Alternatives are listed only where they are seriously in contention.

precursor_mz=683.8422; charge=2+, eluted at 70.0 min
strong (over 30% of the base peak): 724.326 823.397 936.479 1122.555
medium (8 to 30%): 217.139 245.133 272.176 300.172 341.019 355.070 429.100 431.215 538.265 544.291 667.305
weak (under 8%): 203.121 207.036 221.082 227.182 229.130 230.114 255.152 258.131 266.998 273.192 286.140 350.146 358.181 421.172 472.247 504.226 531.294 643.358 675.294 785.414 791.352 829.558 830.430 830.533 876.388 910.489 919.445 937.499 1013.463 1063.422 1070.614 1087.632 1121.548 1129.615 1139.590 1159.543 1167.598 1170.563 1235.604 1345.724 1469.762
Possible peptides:
1. MIWIVGEYAER (confidence 99%)
PTMs: none; Molecular formula: C63H95N15O17S; Theoretical neutral mass: 1365.6751 Da; Error: -3.8 ppm; Share of listed intensity explained: 69%; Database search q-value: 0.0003; Stretches of unproven order: M1-I2, Y8-R11
Fragment matches:
| m/z | ion |
|---|---|
| 538.265 | y4 |
| 667.305 | y5 +E |
| 724.326 | y6 +G |
| 823.397 | y7 +V |
| 936.479 | y8 +I |
| 1122.555 | y9 +W |
| 245.133 | b2 +MI |
| 431.215 | b3 +W |
| 544.291 | b4 +I |
| 643.358 | b5 +V |
| 919.445 | y8-NH3 |
| 217.139 | a2 |
| 272.176 | int. IW-CO |
| 286.140 | int. VGE |
| 300.172 | int. IW |
| 421.172 | int. GEYA |

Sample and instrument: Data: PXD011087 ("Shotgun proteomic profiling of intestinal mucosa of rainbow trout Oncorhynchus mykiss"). Sample from Oncorhynchus mykiss. Recorded for this sample: material: posterior intestinal mucosa; treatment: Yersinia ruckeri biotype 2 (A7959-11) bath exposure; time: 3 days post exposure; extract: FASP tryptic digest. Proteolysis: trypsin. Recorded on TripleTOF 5600.